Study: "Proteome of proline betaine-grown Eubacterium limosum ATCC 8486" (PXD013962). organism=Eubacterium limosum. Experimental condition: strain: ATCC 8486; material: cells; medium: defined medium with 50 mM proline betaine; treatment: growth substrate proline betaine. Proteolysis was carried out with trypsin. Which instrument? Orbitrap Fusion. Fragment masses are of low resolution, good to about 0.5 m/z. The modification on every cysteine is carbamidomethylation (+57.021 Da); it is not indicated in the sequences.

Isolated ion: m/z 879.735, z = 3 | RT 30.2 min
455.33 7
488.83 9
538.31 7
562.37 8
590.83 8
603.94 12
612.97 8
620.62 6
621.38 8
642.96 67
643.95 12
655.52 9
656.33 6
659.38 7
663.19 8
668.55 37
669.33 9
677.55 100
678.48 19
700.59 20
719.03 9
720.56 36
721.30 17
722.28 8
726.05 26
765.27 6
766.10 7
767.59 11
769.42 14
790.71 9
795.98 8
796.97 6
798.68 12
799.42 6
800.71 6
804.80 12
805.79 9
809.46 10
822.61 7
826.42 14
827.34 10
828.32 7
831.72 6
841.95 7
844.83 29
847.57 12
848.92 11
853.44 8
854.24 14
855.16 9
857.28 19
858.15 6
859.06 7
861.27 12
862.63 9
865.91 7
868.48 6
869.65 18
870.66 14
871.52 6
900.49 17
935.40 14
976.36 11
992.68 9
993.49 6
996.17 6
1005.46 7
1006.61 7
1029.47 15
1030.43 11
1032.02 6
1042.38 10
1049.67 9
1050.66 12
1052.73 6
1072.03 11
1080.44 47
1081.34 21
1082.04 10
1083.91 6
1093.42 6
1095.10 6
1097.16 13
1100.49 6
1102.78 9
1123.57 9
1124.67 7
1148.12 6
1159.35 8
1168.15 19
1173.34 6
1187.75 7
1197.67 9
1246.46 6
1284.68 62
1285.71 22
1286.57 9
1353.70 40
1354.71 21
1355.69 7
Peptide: FRPHQFYFTEPSAEMDVTCFK
Estimated probability: 0.99
PTMs: only the fixed ones
Molecular formula: C121H169N29O34S2
Theoretical neutral mass: 2636.1828 Da
Share of listed intensity explained: 39%
Cleavages seen: 11 of 20
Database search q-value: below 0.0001
From protein: Phenylalanine--tRNA ligase alpha subunit (pheS, A0AAC9W4K5)
Position in protein: 245-265
Taxon: Eubacterium limosum
Precursor neutral mass: 2636.183 Da
Order not fixed by the main ion series: F1-H4, Q5-Y7, V17-K21
Peak labels: y6 = 769.42; y7 = 900.49; y8 = 1029.47; y9 = 1100.49; y11 = 1284.68; y11++ = 642.96; y17++ = 1050.66; b7++ = 488.83; b8 = 1123.57; b8++ = 562.37; b9++ = 612.97; b10 = 1353.70; b10++ = 677.55; b11++ = 726.05; b14++ = 869.65; b16++ = 992.68; b10-H2O++ = 668.55; b13-H2O++ = 795.98; y8 iso1 = 1030.43; b8 iso1 = 1124.67; y11 iso1 = 1285.71; b10 iso1 = 1354.71